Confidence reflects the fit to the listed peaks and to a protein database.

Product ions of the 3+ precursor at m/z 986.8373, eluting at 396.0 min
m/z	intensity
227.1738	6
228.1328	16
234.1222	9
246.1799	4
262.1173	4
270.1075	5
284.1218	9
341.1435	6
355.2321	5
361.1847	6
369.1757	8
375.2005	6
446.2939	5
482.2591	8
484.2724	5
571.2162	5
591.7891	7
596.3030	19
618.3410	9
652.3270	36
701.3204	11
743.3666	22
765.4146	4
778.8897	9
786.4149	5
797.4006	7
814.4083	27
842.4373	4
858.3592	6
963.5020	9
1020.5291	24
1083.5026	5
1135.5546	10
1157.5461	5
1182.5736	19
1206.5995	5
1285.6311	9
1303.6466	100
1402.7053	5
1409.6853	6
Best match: ILQEC(cam)GLPDGVINFVPADGPTFGDTVVK (prob. 0.99)
PTMs: carbamidomethylation on C5
Precursor mass error: +1.9 ppm
Intensity explained: 86%
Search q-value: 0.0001
Neutral mass: 2957.490 Da
Annotated peaks:
- y_13, 1303.6466
- y_13^2+, 652.3270
- b_7, 814.4083
- y_10, 1020.5291
- b_11, 1182.5736
- internal PDGVIN, 596.3030
- internal IN, 228.1328
- b_6, 701.3204
- y_11, 1135.5546
- internal PAD, 284.1218
- y_6, 618.3410
- internal NF-CO, 234.1222
- y_13-H2O, 1285.6311
- y_9, 963.5020
- internal PDGV, 369.1757
- y_9^2+, 482.2591
- internal PADG, 341.1435
- b_2, 227.1738
- b_13, 1409.6853
- internal INF, 375.2005
- internal NFV, 361.1847
- y_12, 1206.5995
- b_3, 355.2321
- y_4, 446.2939
- b_10, 1083.5026
- a_7, 786.4149
- y_14, 1402.7053
- internal PDG, 270.1075
- b_4, 484.2724
- y_7, 765.4146
- y_2, 246.1799
- internal NF, 262.1173

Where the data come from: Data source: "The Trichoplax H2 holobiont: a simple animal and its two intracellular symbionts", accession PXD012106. The sample material stems from Trichoplax sp. H2. The proteins had been digested by trypsin. Instrument: Q Exactive; fragmentation: HCD.